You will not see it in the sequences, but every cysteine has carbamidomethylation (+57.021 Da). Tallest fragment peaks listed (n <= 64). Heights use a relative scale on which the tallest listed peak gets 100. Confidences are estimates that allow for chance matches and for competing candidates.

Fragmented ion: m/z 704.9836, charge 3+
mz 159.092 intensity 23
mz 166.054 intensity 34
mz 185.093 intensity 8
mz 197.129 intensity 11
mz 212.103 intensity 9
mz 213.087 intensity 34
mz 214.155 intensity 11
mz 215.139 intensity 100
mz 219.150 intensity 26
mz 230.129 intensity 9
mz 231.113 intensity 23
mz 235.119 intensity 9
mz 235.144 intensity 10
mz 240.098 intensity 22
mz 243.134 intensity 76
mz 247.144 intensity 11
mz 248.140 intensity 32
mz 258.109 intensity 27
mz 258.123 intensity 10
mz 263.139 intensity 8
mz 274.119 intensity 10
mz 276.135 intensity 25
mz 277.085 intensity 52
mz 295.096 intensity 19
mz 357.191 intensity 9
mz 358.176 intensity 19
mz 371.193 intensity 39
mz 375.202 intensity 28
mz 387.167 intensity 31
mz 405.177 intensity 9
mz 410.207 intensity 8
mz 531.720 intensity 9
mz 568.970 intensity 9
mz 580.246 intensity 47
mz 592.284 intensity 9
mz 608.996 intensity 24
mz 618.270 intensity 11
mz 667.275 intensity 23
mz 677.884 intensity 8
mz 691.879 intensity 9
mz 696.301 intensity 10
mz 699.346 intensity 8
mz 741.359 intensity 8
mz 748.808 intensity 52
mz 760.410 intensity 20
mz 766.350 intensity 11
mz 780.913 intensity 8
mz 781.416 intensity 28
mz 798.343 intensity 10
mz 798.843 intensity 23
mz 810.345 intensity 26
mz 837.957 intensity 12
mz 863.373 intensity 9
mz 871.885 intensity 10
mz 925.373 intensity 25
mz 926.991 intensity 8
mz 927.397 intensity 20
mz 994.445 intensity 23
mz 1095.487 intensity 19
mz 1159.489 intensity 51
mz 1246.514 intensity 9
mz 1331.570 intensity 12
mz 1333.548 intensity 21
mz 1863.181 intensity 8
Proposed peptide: IEQFVYSSPHDNKSWEM(+15.99)
Match probability: 99%
Monoisotopic mass: 2111.9259 Da; Mass error: +1.5 ppm; Explained intensity: 72%; Cleavages seen: 13 of 16; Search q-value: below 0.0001; Order not shown by the fragments: I1-E2, K13-W15
Fragment assignments:
  166.054 y1
  295.096 y2
  696.301 y5
  810.345 y6
  925.373 y7
  531.720 y8 2+
  1159.489 y9
  580.246 y9 2+
  1246.514 y10
  1333.548 y11
  667.275 y11 2+
  748.808 y12 2+
  798.343 y13 2+
  871.885 y14 2+
  243.134 b2
  371.193 b3
  277.085 y2-H2O
  1095.487 y9-CH4SO
  927.397 y15-NH3 2+
  215.139 a2
  185.093 internal SP
  219.150 internal FV-CO
  235.119 internal PH
  235.144 internal VY-CO
  240.098 internal EQ-H2O
  247.144 internal FV
  248.140 internal QF-CO
  258.109 internal EQ
  263.139 internal VY
  274.119 internal SW
  276.135 internal QF
  375.202 internal QFV
  387.167 internal EQF-H2O
  405.177 internal EQF
  410.207 internal FVY
  592.284 internal PHDNK
  159.092 imm. W

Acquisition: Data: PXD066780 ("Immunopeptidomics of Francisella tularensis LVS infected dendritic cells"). Undigested sample; no protease applied. Note that the instrument was Q Exactive.